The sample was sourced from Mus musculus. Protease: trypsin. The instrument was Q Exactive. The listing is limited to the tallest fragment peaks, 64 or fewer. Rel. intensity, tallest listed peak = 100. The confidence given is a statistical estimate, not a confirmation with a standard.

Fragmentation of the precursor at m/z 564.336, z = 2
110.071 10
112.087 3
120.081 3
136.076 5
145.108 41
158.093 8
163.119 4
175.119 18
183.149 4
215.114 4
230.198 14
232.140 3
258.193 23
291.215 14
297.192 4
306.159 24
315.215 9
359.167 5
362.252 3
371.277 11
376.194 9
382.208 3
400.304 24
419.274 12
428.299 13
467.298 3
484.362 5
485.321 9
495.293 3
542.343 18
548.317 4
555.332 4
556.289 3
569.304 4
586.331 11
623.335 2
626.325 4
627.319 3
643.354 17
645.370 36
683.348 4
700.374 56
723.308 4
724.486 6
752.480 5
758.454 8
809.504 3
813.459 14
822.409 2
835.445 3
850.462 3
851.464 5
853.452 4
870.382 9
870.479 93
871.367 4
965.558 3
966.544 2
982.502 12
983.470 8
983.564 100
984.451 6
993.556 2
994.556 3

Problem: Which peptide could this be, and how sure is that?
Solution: [iTRAQ4plex]-LGLGGPIGSGR [firm]

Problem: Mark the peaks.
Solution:
175.119: y1
232.140: y2
376.194: y4
586.331: y6
643.354: y7
700.374: y8
813.459: y9
870.479: y10
258.193: b1
315.215: b2
428.299: b3
485.321: b4
542.343: b5
752.480: b7
809.504: b8
158.093: y1-NH3
215.114: y2-NH3
359.167: y4-NH3
569.304: y6-NH3
626.325: y7-NH3
683.348: y8-NH3
853.452: y10-NH3
230.198: a1
400.304: a3
724.486: a7
555.332: precursor-H2O++
112.087: immonium R-NH3
145.108: tag ion